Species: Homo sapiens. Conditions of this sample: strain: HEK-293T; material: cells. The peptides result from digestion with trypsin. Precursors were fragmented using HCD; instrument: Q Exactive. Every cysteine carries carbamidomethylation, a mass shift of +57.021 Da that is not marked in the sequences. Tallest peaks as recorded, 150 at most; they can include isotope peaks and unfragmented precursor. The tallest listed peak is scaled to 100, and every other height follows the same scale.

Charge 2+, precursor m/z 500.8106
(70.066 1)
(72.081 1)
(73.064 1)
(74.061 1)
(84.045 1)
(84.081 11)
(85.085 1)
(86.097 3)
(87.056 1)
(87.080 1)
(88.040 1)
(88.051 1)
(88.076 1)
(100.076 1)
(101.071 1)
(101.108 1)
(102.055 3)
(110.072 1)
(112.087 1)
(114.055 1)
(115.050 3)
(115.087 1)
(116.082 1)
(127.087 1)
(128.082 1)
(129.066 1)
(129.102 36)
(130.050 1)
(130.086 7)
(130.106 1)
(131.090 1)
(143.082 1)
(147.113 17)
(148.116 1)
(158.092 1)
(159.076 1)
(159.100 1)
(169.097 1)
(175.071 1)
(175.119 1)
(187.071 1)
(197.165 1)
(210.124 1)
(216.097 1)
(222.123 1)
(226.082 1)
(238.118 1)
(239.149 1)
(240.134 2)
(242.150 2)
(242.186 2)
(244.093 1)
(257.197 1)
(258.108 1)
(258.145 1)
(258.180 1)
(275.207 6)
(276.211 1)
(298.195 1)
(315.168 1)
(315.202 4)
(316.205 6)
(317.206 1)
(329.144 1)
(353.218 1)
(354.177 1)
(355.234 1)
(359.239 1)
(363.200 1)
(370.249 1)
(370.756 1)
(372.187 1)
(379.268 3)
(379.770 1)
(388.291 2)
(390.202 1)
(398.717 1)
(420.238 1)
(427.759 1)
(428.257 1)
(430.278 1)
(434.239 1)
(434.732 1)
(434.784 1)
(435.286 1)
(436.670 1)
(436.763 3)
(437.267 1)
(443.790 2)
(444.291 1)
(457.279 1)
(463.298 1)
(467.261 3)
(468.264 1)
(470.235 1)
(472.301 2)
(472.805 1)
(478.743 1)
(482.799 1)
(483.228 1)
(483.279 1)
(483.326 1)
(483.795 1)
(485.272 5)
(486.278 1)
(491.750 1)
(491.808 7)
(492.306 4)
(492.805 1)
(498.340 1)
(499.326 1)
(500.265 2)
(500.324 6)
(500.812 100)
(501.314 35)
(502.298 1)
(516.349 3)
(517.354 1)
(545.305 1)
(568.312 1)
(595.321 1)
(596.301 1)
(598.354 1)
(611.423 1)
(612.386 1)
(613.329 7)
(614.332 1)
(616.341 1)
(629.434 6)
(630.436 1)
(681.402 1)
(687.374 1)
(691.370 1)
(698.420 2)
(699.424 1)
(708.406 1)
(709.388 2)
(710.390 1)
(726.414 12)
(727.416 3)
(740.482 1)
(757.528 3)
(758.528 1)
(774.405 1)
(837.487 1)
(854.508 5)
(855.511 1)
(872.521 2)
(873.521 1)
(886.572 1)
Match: GGEKLQIKK [firm]
Modified residues: none
Formula: C44H81N13O13
Precursor mass error: -1.0 ppm
Backbone bonds with an ion: 8 of 8
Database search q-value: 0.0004
Protein: Double-stranded RNA-specific adenosine deaminase (ADAR, P55265)
Organism: Homo sapiens
Residues whose order the peaks leave open: none
Assignments: 84.045 Imm-E-H2O; 84.081 Imm-K-NH3; 85.085 Imm-K-NH3 13C; 86.097 Imm-L/I; 87.056 a2; 101.071 Imm-Q; 101.108 Imm-K; 102.055 Imm-E; 115.050 b2; 129.102 y1-H2O; 130.086 y1-NH3; 130.106 y1-H2O 13C; 131.090 y1-NH3 13C; 147.113 y1; 148.116 y1 13C; 159.076 internal GE-CO; 187.071 internal GE; 216.097 a3; 226.082 b3-H2O; 240.134 internal EK-H2O; 242.150 internal LQ; 242.186 internal KL; 244.093 b3; 257.197 y2-H2O; 258.145 internal EK; 258.180 y2-NH3; 275.207 y2; 276.211 y2 13C; 315.168 internal GEK; 354.177 b4-H2O; 355.234 internal LQI; 370.756 y6-NH3 2+; 372.187 b4; 379.268 y6 2+; 379.770 y6 2+ 13C; 388.291 y3; 427.759 b8 2+; 428.257 b8 2+ 13C; 434.784 y7-H2O 2+; 435.286 y7-H2O 2+ 13C; 443.790 y7 2+; 444.291 y7 2+ 13C; 457.279 a5; 463.298 y8-H2O 2+; 467.261 b5-H2O; 468.264 b5-H2O 13C; 472.301 y8 2+; 472.805 y8 2+ 13C; 483.326 internal KLQI; 485.272 b5; 486.278 b5 13C; 491.808 prec-H2O 2+; 492.306 prec-H2O 2+ 13C; 492.805 prec-H2O 2+ 13C2; 498.340 y4-H2O; 500.812 prec 2+; 501.314 prec 2+ 13C; 516.349 y4; 517.354 y4 13C; 595.321 b6-H2O; 596.301 b6-NH3; 613.329 b6; 614.332 b6 13C; 629.434 y5; 630.436 y5 13C; 698.420 a7; 699.424 a7 13C; 708.406 b7-H2O; 709.388 b7-NH3; 710.390 b7-NH3 13C; 726.414 b7; 727.416 b7 13C; 757.528 y6; 758.528 y6 13C; 837.487 b8-NH3; 854.508 b8; 855.511 b8 13C; 886.572 y7